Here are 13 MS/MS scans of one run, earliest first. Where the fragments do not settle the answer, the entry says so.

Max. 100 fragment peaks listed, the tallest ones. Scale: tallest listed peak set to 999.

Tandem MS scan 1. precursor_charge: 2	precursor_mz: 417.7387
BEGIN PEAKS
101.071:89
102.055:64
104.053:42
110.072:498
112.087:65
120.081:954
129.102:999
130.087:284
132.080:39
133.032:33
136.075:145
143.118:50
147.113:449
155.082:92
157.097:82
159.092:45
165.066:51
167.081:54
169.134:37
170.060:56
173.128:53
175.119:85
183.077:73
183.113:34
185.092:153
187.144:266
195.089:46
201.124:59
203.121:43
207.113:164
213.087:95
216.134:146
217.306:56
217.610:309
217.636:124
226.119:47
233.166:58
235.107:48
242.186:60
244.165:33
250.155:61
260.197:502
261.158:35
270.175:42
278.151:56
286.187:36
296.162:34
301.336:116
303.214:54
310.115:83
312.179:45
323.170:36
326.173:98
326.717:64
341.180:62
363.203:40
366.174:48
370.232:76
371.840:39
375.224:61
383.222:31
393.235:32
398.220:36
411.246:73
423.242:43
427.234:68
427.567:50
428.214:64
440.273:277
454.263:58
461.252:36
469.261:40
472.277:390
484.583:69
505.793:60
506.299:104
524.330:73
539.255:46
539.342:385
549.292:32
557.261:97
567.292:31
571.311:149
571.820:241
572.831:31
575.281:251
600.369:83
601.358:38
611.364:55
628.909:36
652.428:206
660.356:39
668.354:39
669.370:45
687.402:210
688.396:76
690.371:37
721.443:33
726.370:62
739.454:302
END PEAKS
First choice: FSKPDLK
Assignment confidence: very high, 99%
Alternative assignments: -
Chemical formula: C39H63N9O11 | Matched intensity: 41% | Observed mass: 833.463 Da | Stretches of unproven order: none
Marked peaks: 120.081 [immonium F], 129.102 [y1-H2O], 130.087 [y1-NH3], 147.113 [y1], 207.113 [a2], 235.107 [b2], 242.186 [y2-H2O], 260.197 [y2], 326.173 [int. PDL], 341.180 [int. KPD], 363.203 [b3], 375.224 [y3], 428.214 [int. SKPD], 454.263 [y4-H2O], 472.277 [y4], 575.281 [b5], 600.369 [y5], 687.402 [y6]

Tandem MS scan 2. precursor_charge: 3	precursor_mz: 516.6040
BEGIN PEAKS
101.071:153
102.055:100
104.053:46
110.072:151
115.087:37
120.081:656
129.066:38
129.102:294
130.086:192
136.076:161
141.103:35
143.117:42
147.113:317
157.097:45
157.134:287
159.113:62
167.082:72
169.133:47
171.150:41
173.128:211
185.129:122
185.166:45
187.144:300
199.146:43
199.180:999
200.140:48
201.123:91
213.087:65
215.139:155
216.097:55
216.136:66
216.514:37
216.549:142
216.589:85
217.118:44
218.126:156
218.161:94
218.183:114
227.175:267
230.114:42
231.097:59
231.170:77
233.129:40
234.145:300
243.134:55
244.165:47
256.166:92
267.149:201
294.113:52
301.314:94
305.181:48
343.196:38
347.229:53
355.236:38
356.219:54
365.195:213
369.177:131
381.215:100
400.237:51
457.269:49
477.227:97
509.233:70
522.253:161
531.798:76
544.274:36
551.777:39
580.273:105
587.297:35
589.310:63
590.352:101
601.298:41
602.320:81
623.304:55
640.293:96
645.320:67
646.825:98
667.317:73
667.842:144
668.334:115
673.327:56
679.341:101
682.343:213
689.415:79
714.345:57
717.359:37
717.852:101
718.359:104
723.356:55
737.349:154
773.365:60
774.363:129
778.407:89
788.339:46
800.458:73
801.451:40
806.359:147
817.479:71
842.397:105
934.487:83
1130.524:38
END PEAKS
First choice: LAAN[Deamidated]DFFRHQLSK
Assignment confidence: very high, 99%
Alternative assignments: -
Chemical formula: C70H106N20O20 | Matched intensity: 29% | Observed mass: 1546.790 Da | Stretches of unproven order: L1-A2, F6-Q10
Marked peaks: 101.071 [immonium Q], 110.072 [immonium H], 120.081 [immonium F], 129.102 [y1-H2O], 130.086 [y1-NH3], 147.113 [y1], 157.134 [a2], 185.129 [b2], 216.136 [y2-H2O], 217.118 [y2-NH3], 234.145 [y2], 256.166 [b3], 347.229 [y3], 531.798 [y8++], 589.310 [y9++], 601.298 [b10++], 646.825 [y10++], 682.343 [y11++]

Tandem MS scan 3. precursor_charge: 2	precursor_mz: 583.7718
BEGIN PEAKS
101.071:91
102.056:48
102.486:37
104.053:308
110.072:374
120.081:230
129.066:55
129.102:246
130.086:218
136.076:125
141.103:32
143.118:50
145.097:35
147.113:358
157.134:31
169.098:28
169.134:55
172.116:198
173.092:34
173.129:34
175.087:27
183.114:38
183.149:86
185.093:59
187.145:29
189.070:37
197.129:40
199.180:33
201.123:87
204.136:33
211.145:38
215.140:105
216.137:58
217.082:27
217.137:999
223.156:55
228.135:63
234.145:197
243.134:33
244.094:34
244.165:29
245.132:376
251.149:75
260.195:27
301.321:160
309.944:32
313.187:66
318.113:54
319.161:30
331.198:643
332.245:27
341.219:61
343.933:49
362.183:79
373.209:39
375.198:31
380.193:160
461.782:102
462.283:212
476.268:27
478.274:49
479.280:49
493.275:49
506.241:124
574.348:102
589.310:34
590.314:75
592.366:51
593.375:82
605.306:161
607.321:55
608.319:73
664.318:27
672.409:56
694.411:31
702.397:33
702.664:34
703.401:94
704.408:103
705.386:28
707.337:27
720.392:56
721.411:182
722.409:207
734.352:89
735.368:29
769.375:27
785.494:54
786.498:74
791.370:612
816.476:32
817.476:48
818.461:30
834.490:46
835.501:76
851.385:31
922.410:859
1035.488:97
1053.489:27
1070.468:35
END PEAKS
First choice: MLMGEVMREA
Assignment confidence: very high, 99%
Alternative assignments: -
Chemical formula: C47H83N13O15S3 | Matched intensity: 35% | Observed mass: 1165.529 Da | Specificity: one end was not made by the enzyme | Stretches of unproven order: R8-A10
Marked peaks: 102.056 [immonium E], 104.053 [immonium M], 217.137 [a2], 245.132 [b2], 318.113 [int. MGE], 375.198 [y3], 506.241 [y4], 605.306 [y5], 734.352 [y6], 791.370 [y7], 922.410 [y8], 1035.488 [y9]

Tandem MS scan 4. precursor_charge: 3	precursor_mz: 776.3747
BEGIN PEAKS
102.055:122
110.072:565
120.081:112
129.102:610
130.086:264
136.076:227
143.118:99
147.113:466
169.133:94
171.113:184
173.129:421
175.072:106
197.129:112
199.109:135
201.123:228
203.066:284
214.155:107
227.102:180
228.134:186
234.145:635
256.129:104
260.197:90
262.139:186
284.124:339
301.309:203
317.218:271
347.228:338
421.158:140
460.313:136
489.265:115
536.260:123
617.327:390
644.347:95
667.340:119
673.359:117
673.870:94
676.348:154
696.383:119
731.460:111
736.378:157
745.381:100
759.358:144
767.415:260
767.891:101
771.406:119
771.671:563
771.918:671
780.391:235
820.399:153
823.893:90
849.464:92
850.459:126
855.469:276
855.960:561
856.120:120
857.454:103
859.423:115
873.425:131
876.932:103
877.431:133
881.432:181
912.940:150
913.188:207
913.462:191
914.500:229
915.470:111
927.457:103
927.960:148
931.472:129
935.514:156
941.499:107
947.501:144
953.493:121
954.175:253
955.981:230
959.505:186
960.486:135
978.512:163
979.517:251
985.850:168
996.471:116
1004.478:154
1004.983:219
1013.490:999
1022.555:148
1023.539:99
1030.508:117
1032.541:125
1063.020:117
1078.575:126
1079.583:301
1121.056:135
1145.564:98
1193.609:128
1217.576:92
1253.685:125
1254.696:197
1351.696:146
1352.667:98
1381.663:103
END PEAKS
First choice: DSVN[Deamidated]GTLARSSLEDTYGAGDGLK
Assignment confidence: very high, 98%
Alternative assignments: -
Chemical formula: C96H155N27O40 | Matched intensity: 33% | Observed mass: 2326.102 Da | Stretches of unproven order: D1-S2, S10-E13, G17-A18, G19-D20
Marked peaks: 102.055 [immonium E], 129.102 [y1-H2O], 130.086 [y1-NH3], 136.076 [immonium Y], 147.113 [y1], 175.072 [a2], 203.066 [b2], 260.197 [y2], 284.124 [b3-H2O], 317.218 [y3], 489.265 [y5], 536.260 [b11-H2O++], 617.327 [y7], 759.358 [b8], 780.391 [y8], 820.399 [y16++], 876.932 [y17++], 877.431 [y17++ M+1], 881.432 [y9], 915.470 [b9], 927.457 [y18++], 927.960 [y18++ M+1], 955.981 [y19++], 996.471 [y10], 1004.478 [y20-H2O++], 1004.983 [y20-NH3++], 1013.490 [y20++], 1063.020 [y21++]

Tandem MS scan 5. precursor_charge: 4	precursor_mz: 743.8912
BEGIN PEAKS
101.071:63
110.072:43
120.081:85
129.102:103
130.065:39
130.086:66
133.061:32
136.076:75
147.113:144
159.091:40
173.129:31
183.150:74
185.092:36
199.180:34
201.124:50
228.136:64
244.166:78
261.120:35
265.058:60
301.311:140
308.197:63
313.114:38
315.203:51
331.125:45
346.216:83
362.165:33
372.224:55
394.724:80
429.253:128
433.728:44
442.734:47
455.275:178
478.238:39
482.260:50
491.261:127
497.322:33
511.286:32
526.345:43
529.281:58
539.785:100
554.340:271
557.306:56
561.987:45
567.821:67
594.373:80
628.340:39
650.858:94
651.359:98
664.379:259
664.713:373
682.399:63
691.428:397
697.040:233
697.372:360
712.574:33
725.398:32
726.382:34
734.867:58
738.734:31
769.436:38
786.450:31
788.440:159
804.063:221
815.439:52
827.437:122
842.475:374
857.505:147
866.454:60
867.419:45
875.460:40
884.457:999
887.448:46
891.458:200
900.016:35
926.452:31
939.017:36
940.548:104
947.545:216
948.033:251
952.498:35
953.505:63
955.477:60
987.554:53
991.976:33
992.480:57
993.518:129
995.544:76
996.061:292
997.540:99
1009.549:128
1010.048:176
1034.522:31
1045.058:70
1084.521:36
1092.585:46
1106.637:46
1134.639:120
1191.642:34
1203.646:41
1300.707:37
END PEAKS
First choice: RQGIVQSDPPIPMDRTLIPS[Phospho]PPPRPK
Assignment confidence: very high, 98%
Alternative assignments: -
Chemical formula: C128H215N38O39PS | Matched intensity: 61% | Observed mass: 2971.536 Da | Stretches of unproven order: R1-I4, P12-I18, P19-S20, P23-R24
Marked peaks: 101.071 [immonium Q], 129.102 [y1-H2O], 130.086 [y1-NH3], 147.113 [y1], 228.136 [b4++], 244.166 [y2], 265.058 [int. PS[Phospho]], 308.197 [int. PPI], 313.114 [int. QSD-H2O], 331.125 [int. QSD], 346.216 [y6++], 429.253 [y8-H3PO4++], 433.728 [b8-H2O++], 442.734 [b8++], 455.275 [b4], 478.238 [y8++], 482.260 [b9-H2O++], 491.261 [b9++], 497.322 [y4], 526.345 [a5], 539.785 [b10++], 554.340 [b5], 594.373 [y5], 664.379 [b6-H2O], 682.399 [b6], 691.428 [y6], 697.040 [y18+++], 697.372 [y18+++ M+1], 769.436 [b7], 842.475 [y15-H3PO4++], 857.505 [y8-H3PO4], 866.454 [b8-H2O], 867.419 [b8-NH3], 884.457 [b8], 887.448 [b16-H2O++], 891.458 [y15++], 947.545 [y17-H3PO4++], 955.477 [y8], 996.061 [y18-H3PO4++], 1009.549 [b18++], 1010.048 [b18++ M+1], 1045.058 [y18++], 1092.585 [b20-H3PO4++], 1191.642 [b11]

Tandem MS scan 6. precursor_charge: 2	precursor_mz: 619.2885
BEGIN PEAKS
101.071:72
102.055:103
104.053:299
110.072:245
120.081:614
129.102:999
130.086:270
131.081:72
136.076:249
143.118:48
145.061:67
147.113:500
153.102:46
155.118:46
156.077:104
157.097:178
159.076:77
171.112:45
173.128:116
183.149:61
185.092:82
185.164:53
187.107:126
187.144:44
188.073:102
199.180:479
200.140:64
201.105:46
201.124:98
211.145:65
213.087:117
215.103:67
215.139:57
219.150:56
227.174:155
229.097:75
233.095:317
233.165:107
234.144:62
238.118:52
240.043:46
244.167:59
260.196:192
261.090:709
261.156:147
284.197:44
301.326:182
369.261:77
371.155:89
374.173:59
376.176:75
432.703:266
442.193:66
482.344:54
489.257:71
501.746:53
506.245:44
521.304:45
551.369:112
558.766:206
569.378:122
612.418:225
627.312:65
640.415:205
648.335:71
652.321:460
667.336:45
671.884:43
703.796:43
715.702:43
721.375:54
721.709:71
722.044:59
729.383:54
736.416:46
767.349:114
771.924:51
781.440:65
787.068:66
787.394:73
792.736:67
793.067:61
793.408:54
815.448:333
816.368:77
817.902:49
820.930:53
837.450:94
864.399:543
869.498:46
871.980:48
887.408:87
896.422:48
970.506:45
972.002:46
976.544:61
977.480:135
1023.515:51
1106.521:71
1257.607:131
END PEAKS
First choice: MELPDYRQW
Assignment confidence: very high, 99%
Alternative assignments: -
Chemical formula: C56H80N14O16S | Matched intensity: 27% | Observed mass: 1236.562 Da | Specificity: one end was not made by the enzyme | Stretches of unproven order: R7-W9
Marked peaks: 101.071 [immonium Q], 102.055 [immonium E], 104.053 [immonium M], 136.076 [immonium Y], 233.095 [a2], 261.090 [b2], 374.173 [b3], 432.703 [y6++], 489.257 [y3], 652.321 [y4], 767.349 [y5], 864.399 [y6], 887.408 [b7-H2O], 977.480 [y7], 1106.521 [y8]

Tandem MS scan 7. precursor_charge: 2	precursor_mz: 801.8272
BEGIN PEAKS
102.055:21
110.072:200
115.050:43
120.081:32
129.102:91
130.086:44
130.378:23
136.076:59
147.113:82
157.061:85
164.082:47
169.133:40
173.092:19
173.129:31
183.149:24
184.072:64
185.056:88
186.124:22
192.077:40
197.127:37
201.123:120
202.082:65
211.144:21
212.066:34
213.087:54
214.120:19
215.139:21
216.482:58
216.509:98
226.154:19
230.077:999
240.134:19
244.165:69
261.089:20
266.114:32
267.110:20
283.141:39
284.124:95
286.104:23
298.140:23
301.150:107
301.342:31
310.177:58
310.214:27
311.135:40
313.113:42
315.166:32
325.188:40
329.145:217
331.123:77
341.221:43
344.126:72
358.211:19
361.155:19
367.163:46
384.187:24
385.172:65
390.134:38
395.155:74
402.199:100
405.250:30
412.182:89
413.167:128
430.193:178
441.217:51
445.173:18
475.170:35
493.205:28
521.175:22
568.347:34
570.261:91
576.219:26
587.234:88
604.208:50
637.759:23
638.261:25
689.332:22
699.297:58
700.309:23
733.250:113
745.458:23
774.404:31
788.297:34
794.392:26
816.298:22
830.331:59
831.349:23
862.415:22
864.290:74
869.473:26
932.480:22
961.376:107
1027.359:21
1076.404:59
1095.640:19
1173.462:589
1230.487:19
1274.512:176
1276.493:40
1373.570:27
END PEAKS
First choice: NN[Deamidated]VTPDMMEEMYK
Assignment confidence: high, 85%
Alternative assignments: N[Deamidated]NVTPDMMEEMYK - very low, 15%
Chemical formula: C66H103N15O25S3 | Matched intensity: 64% | Observed mass: 1601.640 Da | Stretches of unproven order: N1-N2
Marked peaks (first sequence): 102.055 [immonium E], 129.102 [y1-H2O], 130.086 [y1-NH3], 136.076 [immonium Y], 147.113 [y1], 173.129 [int. VT-CO], 201.123 [int. VT], 202.082 [a2], 212.066 [b2-H2O], 213.087 [int. PD], 230.077 [b2], 261.089 [int. ME], 301.150 [a3], 310.177 [y2], 311.135 [b3-H2O], 329.145 [b3], 344.126 [int. PDM], 390.134 [int. MEE], 402.199 [a4], 412.182 [b4-H2O], 413.167 [b4-NH3], 430.193 [b4], 441.217 [y3], 445.173 [int. TPDM], 475.170 [int. PDMM], 521.175 [int. MMEE], 570.261 [y4], 587.234 [y9++], 604.208 [int. PDMME], 637.759 [y10++], 638.261 [y10++ M+1], 699.297 [y5], 733.250 [int. PDMMEE], 830.331 [y6], 961.376 [y7], 1076.404 [y8], 1173.462 [y9], 1274.512 [y10], 1373.570 [y11]

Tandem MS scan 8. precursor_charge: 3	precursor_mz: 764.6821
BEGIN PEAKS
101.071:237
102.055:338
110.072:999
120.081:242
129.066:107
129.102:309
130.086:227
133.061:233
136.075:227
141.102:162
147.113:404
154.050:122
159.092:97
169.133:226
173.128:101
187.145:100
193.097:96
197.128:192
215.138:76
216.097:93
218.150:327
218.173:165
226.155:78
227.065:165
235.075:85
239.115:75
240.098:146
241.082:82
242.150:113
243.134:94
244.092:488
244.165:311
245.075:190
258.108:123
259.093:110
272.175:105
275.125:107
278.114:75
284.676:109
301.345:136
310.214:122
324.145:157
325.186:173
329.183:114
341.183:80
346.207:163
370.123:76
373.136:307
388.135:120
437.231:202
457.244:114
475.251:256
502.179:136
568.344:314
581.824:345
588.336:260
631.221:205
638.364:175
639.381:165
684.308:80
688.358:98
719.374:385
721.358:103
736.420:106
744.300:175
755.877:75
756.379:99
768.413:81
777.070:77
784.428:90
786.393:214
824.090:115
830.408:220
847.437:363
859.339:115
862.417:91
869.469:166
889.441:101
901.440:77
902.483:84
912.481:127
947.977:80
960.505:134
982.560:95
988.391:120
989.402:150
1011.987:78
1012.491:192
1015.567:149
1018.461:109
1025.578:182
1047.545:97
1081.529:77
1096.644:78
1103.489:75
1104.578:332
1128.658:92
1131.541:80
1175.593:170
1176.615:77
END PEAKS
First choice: DQEEELDEQAGSIQMLEQAK isolated at M+1
Assignment confidence: very high, 98%
Alternative assignments: -
Chemical formula: C93H151N25O40S | Matched intensity: 40% | Observed mass: 2291.024 Da (M+1 peak) | Stretches of unproven order: D1-Q2
Marked peaks: 101.071 [immonium Q], 102.055 [immonium E], 129.102 [y1-H2O], 130.086 [y1-NH3], 147.113 [y1], 216.097 [a2], 218.150 [y2], 227.065 [b2-NH3], 244.092 [b2], 329.183 [y3-NH3], 346.207 [y3], 370.123 [int. EEE-H2O], 373.136 [b3], 388.135 [int. EEE], 457.244 [y4-H2O], 475.251 [y4], 502.179 [b4], 588.336 [y5], 631.221 [b5], 719.374 [y6], 744.300 [b6], 830.408 [y7-NH3], 847.437 [y7], 859.339 [b7], 960.505 [y8], 988.391 [b8], 989.402 [b8 M+1], 1047.545 [y9], 1104.578 [y10], 1175.593 [y11]

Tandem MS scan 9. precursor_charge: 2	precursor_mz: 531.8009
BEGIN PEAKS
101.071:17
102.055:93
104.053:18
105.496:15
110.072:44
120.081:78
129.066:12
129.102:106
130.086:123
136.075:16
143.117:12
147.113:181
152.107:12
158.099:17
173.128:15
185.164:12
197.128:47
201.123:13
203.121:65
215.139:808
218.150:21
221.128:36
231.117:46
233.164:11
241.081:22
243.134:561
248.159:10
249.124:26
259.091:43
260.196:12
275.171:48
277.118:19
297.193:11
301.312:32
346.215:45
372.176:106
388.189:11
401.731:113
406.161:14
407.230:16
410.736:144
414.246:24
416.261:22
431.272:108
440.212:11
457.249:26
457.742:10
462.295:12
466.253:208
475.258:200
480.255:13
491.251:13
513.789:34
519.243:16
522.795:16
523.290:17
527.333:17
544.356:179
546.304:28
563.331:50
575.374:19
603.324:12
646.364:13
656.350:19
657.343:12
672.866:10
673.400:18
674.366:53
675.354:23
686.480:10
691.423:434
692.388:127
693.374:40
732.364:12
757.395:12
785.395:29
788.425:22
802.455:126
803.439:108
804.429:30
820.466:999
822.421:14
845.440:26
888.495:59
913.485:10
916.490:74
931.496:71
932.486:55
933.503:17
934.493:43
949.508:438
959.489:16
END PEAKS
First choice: LEEFIRGAK
Assignment confidence: very high, 99%
Alternative assignments: -
Chemical formula: C48H79N13O14 | Matched intensity: 83% | Observed mass: 1061.587 Da | Specificity: one end was not made by the enzyme | Stretches of unproven order: none
Marked peaks: 101.071 [int. GA-CO], 102.055 [immonium E], 120.081 [immonium F], 129.066 [int. GA], 129.102 [y1-H2O], 130.086 [y1-NH3], 147.113 [y1], 201.123 [y2-NH3], 215.139 [a2], 218.150 [y2], 241.081 [int. EE-H2O], 243.134 [b2], 249.124 [int. EF-CO], 259.091 [int. EE], 275.171 [y3], 277.118 [int. EF], 346.215 [y6++], 372.176 [b3], 401.731 [y7-H2O++], 406.161 [int. EEF], 410.736 [y7++], 414.246 [y4-NH3], 431.272 [y4], 466.253 [y8-H2O++], 475.258 [y8++], 491.251 [a4], 519.243 [b4], 522.795 [p-H2O++], 523.290 [p-NH3++], 527.333 [y5-NH3], 544.356 [y5], 546.304 [int. EFIR], 691.423 [y6], 788.425 [b6], 802.455 [y7-H2O], 803.439 [y7-NH3], 820.466 [y7], 888.495 [a8], 916.490 [b8], 931.496 [y8-H2O], 932.486 [y8-NH3], 949.508 [y8]

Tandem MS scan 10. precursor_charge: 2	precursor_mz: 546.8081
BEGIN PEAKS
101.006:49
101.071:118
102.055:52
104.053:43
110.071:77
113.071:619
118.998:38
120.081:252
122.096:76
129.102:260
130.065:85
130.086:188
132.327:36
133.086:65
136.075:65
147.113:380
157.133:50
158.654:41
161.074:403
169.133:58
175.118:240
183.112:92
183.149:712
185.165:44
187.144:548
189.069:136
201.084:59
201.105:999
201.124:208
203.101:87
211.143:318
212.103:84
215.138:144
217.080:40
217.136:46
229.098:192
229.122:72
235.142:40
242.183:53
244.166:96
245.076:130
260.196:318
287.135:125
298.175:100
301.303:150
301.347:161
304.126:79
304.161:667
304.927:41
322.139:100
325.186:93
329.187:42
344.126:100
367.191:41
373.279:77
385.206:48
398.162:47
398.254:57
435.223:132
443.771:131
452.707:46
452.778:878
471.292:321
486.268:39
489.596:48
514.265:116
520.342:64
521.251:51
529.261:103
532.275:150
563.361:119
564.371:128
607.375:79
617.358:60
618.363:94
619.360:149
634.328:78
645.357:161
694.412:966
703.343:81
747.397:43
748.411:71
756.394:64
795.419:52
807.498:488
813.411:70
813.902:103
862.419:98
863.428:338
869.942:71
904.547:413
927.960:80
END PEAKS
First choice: GMPLSSFILK
Assignment confidence: low, 50%
Alternative assignments: GMPLSSFLLK - low, 50%
Observed mass: 1091.602 Da
Marked peaks (first sequence): 104.053 [immonium M], 120.081 [immonium F], 129.102 [y1-H2O], 130.086 [y1-NH3], 147.113 [y1], 161.074 [a2], 189.069 [b2], 242.183 [y2-H2O], 260.196 [y2], 298.175 [int. PLS], 304.126 [int. SSF-H2O], 322.139 [int. SSF], 373.279 [y3], 385.206 [int. PLSS], 435.223 [int. LSSF], 443.771 [y8-H2O++], 452.778 [y8++], 520.342 [y4], 532.275 [int. PLSSF], 607.375 [y5], 645.357 [int. PLSSFI], 694.412 [y6], 807.498 [y7], 904.547 [y8]

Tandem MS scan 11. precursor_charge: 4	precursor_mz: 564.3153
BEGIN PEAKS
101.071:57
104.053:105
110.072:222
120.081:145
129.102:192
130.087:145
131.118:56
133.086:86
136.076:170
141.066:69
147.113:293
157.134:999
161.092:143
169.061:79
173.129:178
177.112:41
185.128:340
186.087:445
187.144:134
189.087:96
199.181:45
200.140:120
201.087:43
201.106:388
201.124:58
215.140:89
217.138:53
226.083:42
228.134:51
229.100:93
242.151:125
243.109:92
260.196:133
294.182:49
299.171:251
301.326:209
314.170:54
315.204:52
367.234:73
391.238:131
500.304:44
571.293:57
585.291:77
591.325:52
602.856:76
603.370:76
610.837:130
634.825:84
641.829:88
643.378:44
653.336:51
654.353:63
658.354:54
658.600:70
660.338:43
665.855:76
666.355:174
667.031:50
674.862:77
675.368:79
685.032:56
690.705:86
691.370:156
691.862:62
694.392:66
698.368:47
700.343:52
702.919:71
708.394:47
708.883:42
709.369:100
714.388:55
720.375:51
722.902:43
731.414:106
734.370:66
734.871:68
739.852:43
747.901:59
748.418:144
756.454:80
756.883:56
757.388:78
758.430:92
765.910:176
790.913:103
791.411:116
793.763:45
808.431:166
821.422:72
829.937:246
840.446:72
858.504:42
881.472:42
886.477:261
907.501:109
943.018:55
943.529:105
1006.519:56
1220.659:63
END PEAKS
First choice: ALANLLQIQRHDDYLVMLK
Assignment confidence: very high, 99%
Alternative assignments: -
Chemical formula: C101H168N28O28S | Matched intensity: 38% | Observed mass: 2253.232 Da | Specificity: one end was not made by the enzyme | Stretches of unproven order: A1-L2, Q9-D12, D13-V16
Marked peaks: 101.071 [immonium Q], 104.053 [immonium M], 110.072 [immonium H], 129.102 [y1-H2O], 130.087 [y1-NH3], 136.076 [immonium Y], 147.113 [y1], 157.134 [a2], 185.128 [b2], 260.196 [y2], 299.171 [int. LAN], 391.238 [y3], 591.325 [y14+++], 667.031 [y16+++], 690.705 [y17+++], 709.369 [y11++], 757.388 [y12-NH3++], 765.910 [y12++], 821.422 [y13-NH3++], 829.937 [y13++], 881.472 [y7], 886.477 [y14++], 943.018 [y15++]

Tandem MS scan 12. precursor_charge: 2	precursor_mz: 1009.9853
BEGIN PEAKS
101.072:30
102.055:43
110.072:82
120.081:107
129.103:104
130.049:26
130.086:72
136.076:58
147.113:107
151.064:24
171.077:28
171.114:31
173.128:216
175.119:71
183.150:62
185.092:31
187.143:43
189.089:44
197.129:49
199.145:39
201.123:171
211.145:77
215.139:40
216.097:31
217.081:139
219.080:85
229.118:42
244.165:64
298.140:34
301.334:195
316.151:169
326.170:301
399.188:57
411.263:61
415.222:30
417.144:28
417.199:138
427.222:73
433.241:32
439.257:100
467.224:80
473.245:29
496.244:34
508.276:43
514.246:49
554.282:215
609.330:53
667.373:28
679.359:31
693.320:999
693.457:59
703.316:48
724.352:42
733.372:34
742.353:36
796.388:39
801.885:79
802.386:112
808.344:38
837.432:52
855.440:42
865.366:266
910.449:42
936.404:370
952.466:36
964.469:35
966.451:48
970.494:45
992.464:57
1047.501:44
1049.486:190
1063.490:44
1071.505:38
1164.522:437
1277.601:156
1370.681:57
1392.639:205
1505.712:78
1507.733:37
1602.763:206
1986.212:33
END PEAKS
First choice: SLDTPLDIDIAGDPEYER
Assignment confidence: very high, 99%
Alternative assignments: -
Chemical formula: C87H135N21O34 | Matched intensity: 72% | Observed mass: 2017.956 Da | Specificity: one end was not made by the enzyme | Stretches of unproven order: P14-E15, Y16-E17
Marked peaks: 102.055 [immonium E], 136.076 [immonium Y], 173.128 [a2], 175.119 [y1], 183.150 [int. PL-CO], 189.089 [int. DT-CO], 201.123 [b2], 211.145 [int. PL], 217.081 [int. DT], 229.118 [int. LD], 298.140 [b3-H2O], 316.151 [b3], 326.170 [int. PLD], 399.188 [b4-H2O], 417.199 [b4], 439.257 [int. PLDI], 467.224 [y3], 496.244 [b5-H2O], 514.246 [b5], 554.282 [int. PLDID], 609.330 [b6-H2O], 693.320 [y5], 724.352 [b7-H2O], 742.353 [b7], 801.885 [y14++], 802.386 [y14++ M+1], 808.344 [y6], 837.432 [b8-H2O], 855.440 [b8], 865.366 [y7], 936.404 [y8], 952.466 [b9-H2O], 966.451 [y17++], 1049.486 [y9], 1164.522 [y10], 1277.601 [y11], 1392.639 [y12], 1505.712 [y13], 1602.763 [y14]

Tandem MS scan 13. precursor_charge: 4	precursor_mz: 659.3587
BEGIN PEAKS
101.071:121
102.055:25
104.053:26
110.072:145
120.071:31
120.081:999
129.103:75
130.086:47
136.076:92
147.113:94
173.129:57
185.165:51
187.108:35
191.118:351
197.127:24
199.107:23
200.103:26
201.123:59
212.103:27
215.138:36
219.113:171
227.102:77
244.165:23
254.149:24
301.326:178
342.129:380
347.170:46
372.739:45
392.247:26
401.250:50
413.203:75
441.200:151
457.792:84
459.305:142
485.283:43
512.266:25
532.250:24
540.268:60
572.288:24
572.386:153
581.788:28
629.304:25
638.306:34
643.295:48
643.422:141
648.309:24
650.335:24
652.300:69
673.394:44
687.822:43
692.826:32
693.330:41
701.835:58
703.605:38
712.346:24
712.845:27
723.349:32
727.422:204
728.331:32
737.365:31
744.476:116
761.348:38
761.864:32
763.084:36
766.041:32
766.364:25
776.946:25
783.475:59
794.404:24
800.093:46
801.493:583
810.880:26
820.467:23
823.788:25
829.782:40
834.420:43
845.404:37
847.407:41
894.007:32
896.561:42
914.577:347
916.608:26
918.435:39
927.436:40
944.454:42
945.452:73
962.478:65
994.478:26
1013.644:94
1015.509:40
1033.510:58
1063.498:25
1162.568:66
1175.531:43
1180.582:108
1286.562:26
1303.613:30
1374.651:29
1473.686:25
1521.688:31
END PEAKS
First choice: FAQSLYHFSVPEDVVLGTAIGRVK isolated at M+1
Assignment confidence: very high, 99%
Alternative assignments: -
Chemical formula: C122H189N31O34 | Matched intensity: 76% | Observed mass: 2633.406 Da (M+1 peak) | Stretches of unproven order: F1-A2, S4-H7, P11-D13, G21-V23
Marked peaks: 101.071 [immonium Q], 102.055 [immonium E], 110.072 [immonium H], 120.081 [immonium F], 129.103 [y1-H2O], 130.086 [y1-NH3], 136.076 [immonium Y], 147.113 [y1], 173.129 [int. SL-CO], 187.108 [int. SV], 191.118 [a2], 197.127 [int. VP], 199.107 [int. PE-CO], 200.103 [int. AQ], 201.123 [int. SL], 219.113 [b2], 227.102 [int. PE], 342.129 [int. PED], 347.170 [b3], 372.739 [y7++], 392.247 [y8-H2O++], 401.250 [y8++], 413.203 [int. SVPE], 441.200 [int. VPED], 457.792 [y9++], 459.305 [y4], 485.283 [y14+++], 532.250 [b9-H2O++], 540.268 [int. PEDVV], 572.386 [y5], 581.788 [b10-H2O++], 643.422 [y6], 693.330 [b6-NH3], 727.422 [y14++], 744.476 [y7], 761.348 [b13++], 763.084 [y21+++], 776.946 [y15++], 783.475 [y8-H2O], 801.493 [y8], 810.880 [b14++], 820.467 [y16++], 829.782 [b23+++], 847.407 [b7], 894.007 [y17++], 896.561 [y9-H2O], 914.577 [y9], 994.478 [b8], 1013.644 [y10], 1063.498 [b9-H2O], 1162.568 [b10-H2O], 1180.582 [b10], 1521.688 [b13]

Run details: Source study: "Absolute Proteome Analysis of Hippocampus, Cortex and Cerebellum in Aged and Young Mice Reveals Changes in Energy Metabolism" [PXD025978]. Taxonomy: Mus musculus. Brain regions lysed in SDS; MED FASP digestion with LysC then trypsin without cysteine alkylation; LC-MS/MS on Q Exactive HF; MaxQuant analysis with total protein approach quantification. The protease used was trypsin. Instrument: Q Exactive HF, HCD.